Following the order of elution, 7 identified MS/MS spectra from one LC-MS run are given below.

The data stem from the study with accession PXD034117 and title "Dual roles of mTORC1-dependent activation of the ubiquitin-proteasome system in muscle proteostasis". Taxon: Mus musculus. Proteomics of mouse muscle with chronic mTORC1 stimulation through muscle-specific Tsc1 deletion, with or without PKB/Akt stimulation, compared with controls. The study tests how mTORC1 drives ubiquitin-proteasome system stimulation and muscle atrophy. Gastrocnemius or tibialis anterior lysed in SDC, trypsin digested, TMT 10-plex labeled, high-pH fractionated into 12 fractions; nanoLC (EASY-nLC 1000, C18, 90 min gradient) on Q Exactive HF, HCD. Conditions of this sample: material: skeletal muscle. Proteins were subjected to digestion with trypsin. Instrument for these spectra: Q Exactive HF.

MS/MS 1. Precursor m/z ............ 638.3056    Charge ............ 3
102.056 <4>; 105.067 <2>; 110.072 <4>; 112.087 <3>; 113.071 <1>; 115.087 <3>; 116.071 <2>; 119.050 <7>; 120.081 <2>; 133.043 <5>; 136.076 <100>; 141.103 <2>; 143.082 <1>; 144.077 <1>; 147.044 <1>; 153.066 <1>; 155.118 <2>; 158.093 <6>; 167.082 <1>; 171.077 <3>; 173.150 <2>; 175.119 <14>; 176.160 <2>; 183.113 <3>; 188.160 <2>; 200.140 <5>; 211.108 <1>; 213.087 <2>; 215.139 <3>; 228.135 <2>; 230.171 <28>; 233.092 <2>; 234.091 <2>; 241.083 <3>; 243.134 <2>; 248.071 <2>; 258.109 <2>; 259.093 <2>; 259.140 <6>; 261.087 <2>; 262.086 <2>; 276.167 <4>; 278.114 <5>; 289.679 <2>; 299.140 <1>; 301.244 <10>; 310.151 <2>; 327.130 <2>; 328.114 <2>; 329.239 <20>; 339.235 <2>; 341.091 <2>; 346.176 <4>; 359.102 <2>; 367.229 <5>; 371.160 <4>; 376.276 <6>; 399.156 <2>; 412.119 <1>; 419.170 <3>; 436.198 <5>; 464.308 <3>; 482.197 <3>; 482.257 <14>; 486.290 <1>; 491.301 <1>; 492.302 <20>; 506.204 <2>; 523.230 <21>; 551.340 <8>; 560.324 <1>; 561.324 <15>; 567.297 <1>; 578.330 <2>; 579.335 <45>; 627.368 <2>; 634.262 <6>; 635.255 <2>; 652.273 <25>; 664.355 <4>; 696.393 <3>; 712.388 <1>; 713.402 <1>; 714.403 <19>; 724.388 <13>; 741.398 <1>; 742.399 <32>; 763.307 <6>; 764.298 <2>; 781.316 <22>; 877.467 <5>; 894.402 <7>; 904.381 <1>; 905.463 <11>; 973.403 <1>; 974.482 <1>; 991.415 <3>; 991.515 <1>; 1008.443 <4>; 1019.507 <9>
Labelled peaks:
- 175.119: y1
- 276.167: y2
- 436.198: y3
- 523.230: y4
- 652.273: y5
- 781.316: y6
- 894.402: y7
- 1008.443: y8
- 329.239: b1
- 492.302: b2
- 579.335: b3
- 742.399: b4
- 905.463: b5
- 1019.507: b6
- 158.093: y1-17
- 259.140: y2-17
- 419.170: y3-17
- 506.204: y4-17
- 634.262: y5-18
- 763.307: y6-18
- 991.415: y8-17
- 561.324: b3-18
- 724.388: b4-18
- 301.244: a1
- 464.308: a2
- 551.340: a3
- 714.403: a4
- 877.467: a5
- 991.515: a6
- 200.140: internal NL-28
- 215.139: internal LE-28
- 228.135: internal NL
- 234.091: internal C(+57.02)T-28
- 241.083: internal EE-18
- 243.134: internal LE
- 248.071: internal SC(+57.02)
- 259.093: internal EE
- 262.086: internal C(+57.02)T
- 278.114: internal YN
- 102.056: immonium E
- 112.087: immonium R-17
- 133.043: immonium C(cam)
- 136.076: immonium Y
- 230.171: whole tag
Assignment: (+229.16)-VYSYYNLEESC(+57.02)TR - very high
Measured neutral mass: 1911.895 Da

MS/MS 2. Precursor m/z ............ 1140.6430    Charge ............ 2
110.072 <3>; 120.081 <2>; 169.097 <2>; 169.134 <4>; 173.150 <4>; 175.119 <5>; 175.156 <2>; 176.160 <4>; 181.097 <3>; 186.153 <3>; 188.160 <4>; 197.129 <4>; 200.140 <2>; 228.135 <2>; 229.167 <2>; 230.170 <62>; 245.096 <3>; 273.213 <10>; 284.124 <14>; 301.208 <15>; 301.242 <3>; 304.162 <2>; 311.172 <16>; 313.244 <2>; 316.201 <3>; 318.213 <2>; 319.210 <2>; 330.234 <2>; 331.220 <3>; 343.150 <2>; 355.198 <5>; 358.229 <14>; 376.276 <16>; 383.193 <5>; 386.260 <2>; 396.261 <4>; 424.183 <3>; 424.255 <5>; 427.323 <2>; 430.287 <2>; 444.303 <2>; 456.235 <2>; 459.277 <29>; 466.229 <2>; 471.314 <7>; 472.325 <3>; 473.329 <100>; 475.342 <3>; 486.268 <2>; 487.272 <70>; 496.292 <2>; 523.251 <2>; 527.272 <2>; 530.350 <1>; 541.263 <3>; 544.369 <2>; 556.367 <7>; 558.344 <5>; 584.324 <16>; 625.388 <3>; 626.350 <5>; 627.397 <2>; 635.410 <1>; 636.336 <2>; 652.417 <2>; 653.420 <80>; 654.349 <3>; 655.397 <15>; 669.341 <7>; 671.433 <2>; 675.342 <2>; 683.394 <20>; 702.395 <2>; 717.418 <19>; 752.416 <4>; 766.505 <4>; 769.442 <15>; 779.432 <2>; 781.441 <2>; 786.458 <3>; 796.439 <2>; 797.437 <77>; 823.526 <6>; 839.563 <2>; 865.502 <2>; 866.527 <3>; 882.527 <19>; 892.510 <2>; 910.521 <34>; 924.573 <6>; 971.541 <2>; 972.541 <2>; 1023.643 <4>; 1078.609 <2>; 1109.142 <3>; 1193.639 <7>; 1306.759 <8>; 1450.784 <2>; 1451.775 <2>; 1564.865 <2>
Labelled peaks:
- 376.276: y1
- 473.329: y2
- 717.418: y4
- 301.208: b1
- 358.229: b2
- 487.272: b3
- 584.324: b4
- 683.394: b5
- 797.437: b6
- 910.521: b7
- 1078.609: b9
- 1193.639: b10
- 1450.784: b13
- 556.367: y3-64
- 653.420: y4-64
- 766.505: y5-64
- 823.526: y6-64
- 924.573: y7-64
- 971.541: y7-17
- 1023.643: y8-64
- 1306.759: y11-64
- 779.432: b6-18
- 892.510: b7-18
- 273.213: a1
- 330.234: a2
- 459.277: a3
- 655.397: a5
- 769.442: a6
- 882.527: a7
- 169.097: internal PA
- 169.134: internal PV-28
- 197.129: internal PV
- 200.140: internal NI-28
- 228.135: internal NI
- 245.096: internal PM(+15.99)
- 284.124: internal GEP
- 311.172: internal PVN
- 383.193: internal GEPV
- 424.255: internal PVNI
- 541.263: internal PADVTG
- 230.170: whole tag
- 972.541: y7-17 iso1
- 1451.775: b13 iso1
Assignment: (+229.16)-AGEPVNIPADVTGLPM(+15.99)PK(+229.16) - very high
Measured neutral mass: 2279.271 Da

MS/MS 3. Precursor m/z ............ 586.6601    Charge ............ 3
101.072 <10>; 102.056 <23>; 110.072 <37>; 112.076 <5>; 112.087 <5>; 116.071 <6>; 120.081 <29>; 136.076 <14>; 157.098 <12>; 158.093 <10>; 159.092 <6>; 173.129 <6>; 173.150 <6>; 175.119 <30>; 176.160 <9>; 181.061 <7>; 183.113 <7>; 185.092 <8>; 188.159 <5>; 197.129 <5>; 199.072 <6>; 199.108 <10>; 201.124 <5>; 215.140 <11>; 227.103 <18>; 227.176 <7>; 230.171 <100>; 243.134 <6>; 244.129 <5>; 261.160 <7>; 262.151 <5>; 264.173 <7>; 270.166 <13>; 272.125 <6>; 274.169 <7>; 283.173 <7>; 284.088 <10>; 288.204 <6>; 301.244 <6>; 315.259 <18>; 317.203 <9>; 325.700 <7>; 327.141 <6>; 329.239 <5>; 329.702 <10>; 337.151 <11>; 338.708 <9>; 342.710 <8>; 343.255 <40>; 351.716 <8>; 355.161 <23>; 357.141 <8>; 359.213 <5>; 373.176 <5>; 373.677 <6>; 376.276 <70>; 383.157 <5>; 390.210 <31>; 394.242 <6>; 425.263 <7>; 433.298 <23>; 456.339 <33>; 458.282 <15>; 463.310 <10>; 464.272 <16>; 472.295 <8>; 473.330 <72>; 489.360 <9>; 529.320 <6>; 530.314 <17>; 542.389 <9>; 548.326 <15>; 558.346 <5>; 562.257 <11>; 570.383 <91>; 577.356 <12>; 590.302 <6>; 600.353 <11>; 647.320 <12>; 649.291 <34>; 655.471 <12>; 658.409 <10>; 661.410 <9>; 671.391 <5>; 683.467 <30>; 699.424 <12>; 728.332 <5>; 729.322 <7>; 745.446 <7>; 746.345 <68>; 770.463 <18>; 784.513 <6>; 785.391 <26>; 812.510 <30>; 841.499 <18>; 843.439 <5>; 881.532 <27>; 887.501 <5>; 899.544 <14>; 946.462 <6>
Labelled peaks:
- 175.119: y1
- 262.151: y2
- 390.210: y3
- 562.257: y5
- 649.291: y6
- 746.345: y7
- 373.677: y7^2
- 946.462: y9
- 343.255: b1
- 456.339: b2
- 570.383: b3
- 683.467: b4
- 812.510: b5
- 899.544: b6
- 158.093: y1-17
- 728.332: y7-18
- 729.322: y7-17
- 881.532: b6-18
- 315.259: a1
- 542.389: a3
- 655.471: a4
- 784.513: a5
- 357.141: internal PSGD
- 101.072: immonium Q
- 102.056: immonium E
- 112.087: immonium R-17
- 230.171: whole tag
Assignment: (+229.16)-LLNLESLPSGDQSR - very high
Measured neutral mass: 1756.958 Da

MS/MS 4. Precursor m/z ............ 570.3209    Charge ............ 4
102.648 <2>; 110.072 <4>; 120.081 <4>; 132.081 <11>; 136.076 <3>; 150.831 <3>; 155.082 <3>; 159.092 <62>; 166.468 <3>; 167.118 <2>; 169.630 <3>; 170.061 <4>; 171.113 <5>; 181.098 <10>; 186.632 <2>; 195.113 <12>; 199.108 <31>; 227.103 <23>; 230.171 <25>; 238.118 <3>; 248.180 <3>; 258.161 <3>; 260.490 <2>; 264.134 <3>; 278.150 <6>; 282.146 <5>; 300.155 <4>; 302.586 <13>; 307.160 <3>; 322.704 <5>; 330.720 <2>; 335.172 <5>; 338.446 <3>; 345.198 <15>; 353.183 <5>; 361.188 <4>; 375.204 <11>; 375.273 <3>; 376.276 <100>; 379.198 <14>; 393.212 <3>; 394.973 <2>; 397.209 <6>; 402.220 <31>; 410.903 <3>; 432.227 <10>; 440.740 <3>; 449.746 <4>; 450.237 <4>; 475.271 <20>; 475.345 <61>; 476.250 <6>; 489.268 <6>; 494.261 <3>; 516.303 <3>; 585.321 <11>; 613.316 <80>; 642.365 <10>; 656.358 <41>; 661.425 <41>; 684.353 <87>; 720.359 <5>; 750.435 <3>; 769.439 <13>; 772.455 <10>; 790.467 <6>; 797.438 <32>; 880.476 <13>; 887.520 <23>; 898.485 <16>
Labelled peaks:
- 376.276: y1
- 475.345: y2
- 661.425: y3
- 790.467: y4
- 887.520: y5
- 642.365: y9^2
- 345.198: b1
- 402.220: b2
- 613.316: b4
- 684.353: b5
- 797.438: b6
- 898.485: b7
- 322.704: y3-17^2
- 772.455: y4-18
- 585.321: y8-17^2
- 880.476: b7-18
- 656.358: a5
- 769.439: a6
- 155.082: internal GP
- 167.118: internal PP-28
- 171.113: internal TP-28
- 181.098: internal TP-18
- 195.113: internal PP
- 199.108: internal TP
- 227.103: internal PE
- 282.146: internal PTT-18
- 300.155: internal PTT
- 393.212: internal TPPP
- 397.209: internal PPTT
- 494.261: internal PPPTT
- 159.092: immonium W
- 230.171: whole tag
Assignment: (+229.16)-DGPNALTPPPTTPEWVK(+229.16) - very high
Measured neutral mass: 2277.254 Da

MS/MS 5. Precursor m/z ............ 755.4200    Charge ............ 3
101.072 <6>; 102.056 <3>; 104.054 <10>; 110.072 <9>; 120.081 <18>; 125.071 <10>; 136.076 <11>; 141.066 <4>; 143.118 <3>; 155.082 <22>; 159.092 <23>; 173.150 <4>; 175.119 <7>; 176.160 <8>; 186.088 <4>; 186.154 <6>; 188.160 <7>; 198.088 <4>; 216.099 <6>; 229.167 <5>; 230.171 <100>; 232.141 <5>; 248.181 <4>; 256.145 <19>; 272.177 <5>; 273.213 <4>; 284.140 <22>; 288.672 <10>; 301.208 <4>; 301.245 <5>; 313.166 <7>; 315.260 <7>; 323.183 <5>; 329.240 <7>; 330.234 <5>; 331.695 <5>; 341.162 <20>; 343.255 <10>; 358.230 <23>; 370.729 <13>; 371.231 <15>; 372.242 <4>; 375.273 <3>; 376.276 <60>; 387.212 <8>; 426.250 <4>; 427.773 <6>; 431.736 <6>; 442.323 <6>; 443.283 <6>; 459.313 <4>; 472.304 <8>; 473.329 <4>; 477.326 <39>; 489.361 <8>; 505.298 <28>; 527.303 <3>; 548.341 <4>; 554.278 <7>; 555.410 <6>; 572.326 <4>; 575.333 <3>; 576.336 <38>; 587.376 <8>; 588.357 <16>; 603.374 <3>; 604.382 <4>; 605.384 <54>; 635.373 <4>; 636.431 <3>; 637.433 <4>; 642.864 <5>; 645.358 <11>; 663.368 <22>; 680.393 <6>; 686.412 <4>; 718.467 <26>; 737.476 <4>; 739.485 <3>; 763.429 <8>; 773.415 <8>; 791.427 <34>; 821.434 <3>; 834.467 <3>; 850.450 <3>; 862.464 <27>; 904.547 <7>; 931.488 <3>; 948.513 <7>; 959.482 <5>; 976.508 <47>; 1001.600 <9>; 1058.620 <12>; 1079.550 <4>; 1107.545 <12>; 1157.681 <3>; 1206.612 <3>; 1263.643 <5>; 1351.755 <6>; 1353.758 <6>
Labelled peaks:
- 376.276: y1
- 477.326: y2
- 605.384: y3
- 718.467: y4
- 904.547: y5
- 1001.600: y6
- 1058.620: y7
- 1157.681: y8
- 358.230: b1
- 505.298: b2
- 576.336: b3
- 663.368: b4
- 791.427: b5
- 862.464: b6
- 976.508: b7
- 1107.545: b8
- 1206.612: b9
- 1263.643: b10
- 459.313: y2-18
- 587.376: y3-18
- 588.357: y3-17
- 645.358: b4-18
- 773.415: b5-18
- 959.482: b7-17
- 330.234: a1
- 548.341: a3
- 635.373: a4
- 763.429: a5
- 834.467: a6
- 948.513: a7
- 1079.550: a8
- 155.082: internal GP
- 186.088: internal AN
- 198.088: internal SQ-18
- 216.099: internal SQ
- 256.145: internal PW-28
- 284.140: internal PW
- 341.162: internal GPW
- 101.072: immonium Q
- 104.054: immonium M
- 120.081: immonium F
- 159.092: immonium W
- 230.171: whole tag
Assignment: (+229.16)-QFASQANMVGPWIQTK(+229.16) - very high
Measured neutral mass: 2263.238 Da

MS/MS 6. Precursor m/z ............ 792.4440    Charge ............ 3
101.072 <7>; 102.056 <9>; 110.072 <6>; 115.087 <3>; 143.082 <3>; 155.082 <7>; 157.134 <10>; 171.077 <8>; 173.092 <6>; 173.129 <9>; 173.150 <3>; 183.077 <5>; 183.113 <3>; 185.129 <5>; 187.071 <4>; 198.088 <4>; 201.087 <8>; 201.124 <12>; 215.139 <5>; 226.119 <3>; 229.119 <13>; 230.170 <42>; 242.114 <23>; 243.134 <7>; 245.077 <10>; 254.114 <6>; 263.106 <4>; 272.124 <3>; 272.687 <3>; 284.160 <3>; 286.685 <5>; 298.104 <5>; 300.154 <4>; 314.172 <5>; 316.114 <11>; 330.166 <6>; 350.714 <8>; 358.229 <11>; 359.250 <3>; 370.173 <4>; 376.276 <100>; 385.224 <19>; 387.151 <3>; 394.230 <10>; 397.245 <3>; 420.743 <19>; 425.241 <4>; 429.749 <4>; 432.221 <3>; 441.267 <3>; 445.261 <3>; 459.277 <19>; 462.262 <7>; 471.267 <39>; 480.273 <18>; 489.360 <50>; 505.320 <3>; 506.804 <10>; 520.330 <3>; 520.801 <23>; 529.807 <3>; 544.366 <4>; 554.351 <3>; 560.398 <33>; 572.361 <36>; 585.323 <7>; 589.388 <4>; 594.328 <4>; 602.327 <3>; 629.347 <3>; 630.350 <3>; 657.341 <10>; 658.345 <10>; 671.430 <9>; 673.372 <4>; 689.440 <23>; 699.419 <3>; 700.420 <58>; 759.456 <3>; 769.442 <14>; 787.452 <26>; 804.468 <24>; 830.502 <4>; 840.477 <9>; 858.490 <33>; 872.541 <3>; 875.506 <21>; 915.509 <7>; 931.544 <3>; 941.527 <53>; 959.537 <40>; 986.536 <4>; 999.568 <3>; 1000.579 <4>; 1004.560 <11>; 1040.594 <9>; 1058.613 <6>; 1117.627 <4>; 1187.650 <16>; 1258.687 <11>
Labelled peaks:
- 376.276: y1
- 489.360: y2
- 560.398: y3
- 689.440: y4
- 804.468: y5
- 875.506: y6
- 1117.627: y8
- 673.372: y17^3
- 358.229: b1
- 459.277: b2
- 572.361: b3
- 700.420: b4
- 787.452: b5
- 858.490: b6
- 959.537: b7
- 1058.613: b8
- 1187.650: b9
- 1258.687: b10
- 359.250: y1-17
- 671.430: y4-18
- 986.536: y7-18
- 441.267: b2-18
- 554.351: b3-18
- 769.442: b5-18
- 840.477: b6-18
- 941.527: b7-18
- 1040.594: b8-18
- 544.366: a3
- 759.456: a5
- 931.544: a7
- 155.082: internal AT-18
- 157.134: internal AI-28
- 173.092: internal AT
- 173.129: internal TV-28
- 183.077: internal EA-18
- 183.113: internal TV-18
- 185.129: internal AI
- 187.071: internal AD
- 201.087: internal EA
- 201.124: internal TV
- 215.139: internal TL
- 229.119: internal VE
- 243.134: internal IE
- 245.077: internal DE
- 298.104: internal EAD-18
- 300.154: internal VEA
- 314.172: internal EAI
- 316.114: internal EAD
- 330.166: internal TVE
- 387.151: internal ADEA
- 101.072: immonium Q
- 102.056: immonium E
- 230.170: whole tag
Assignment: (+229.16)-QTLQSATVEAIEADEAIK(+229.16) - very high
Measured neutral mass: 2374.310 Da

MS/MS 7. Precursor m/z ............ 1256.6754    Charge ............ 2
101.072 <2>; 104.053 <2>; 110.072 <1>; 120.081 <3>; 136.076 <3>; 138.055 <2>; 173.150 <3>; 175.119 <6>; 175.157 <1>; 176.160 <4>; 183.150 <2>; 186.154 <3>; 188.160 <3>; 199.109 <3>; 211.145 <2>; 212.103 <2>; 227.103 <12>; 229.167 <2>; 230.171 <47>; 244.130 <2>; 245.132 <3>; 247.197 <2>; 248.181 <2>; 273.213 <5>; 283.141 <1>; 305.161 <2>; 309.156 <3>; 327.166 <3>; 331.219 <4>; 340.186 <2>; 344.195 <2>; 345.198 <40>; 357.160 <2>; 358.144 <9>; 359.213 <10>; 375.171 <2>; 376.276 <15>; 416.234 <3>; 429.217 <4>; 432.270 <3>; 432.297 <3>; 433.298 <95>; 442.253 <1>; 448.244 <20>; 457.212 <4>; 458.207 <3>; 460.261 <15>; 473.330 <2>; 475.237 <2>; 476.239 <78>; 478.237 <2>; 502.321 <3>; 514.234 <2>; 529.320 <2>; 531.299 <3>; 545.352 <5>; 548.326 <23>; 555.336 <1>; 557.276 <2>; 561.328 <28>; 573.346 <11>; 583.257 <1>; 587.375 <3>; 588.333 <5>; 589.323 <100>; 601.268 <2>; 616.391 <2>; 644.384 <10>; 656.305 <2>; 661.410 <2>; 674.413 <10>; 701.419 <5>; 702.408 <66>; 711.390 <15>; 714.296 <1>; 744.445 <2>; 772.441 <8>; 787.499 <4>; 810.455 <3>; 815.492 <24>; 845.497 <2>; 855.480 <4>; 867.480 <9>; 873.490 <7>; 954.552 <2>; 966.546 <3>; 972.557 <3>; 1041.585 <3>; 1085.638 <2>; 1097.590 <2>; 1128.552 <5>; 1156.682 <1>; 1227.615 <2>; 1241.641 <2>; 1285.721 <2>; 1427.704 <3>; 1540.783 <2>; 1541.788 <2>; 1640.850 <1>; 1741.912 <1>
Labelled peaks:
- 175.119: y1
- 1128.552: y9
- 1227.615: y10
- 1427.704: y12
- 1540.783: y13
- 359.213: b1
- 460.261: b2
- 573.346: b3
- 644.384: b4
- 772.441: b5
- 873.490: b6
- 972.557: b7
- 1085.638: b8
- 1156.682: b9
- 1285.721: b10
- 305.161: y2-17
- 442.253: b2-18
- 555.336: b3-18
- 855.480: b6-18
- 954.552: b7-18
- 331.219: a1
- 432.270: a2
- 545.352: a3
- 616.391: a4
- 744.445: a5
- 845.497: a6
- 101.072: immonium Q
- 104.053: immonium M
- 120.081: immonium F
- 136.076: immonium Y
- 230.171: whole tag
- 1541.788: y13 iso1
Assignment: (+229.16)-ETLAQTVLAEVPTQMVSYFR - high
Measured neutral mass: 2511.336 Da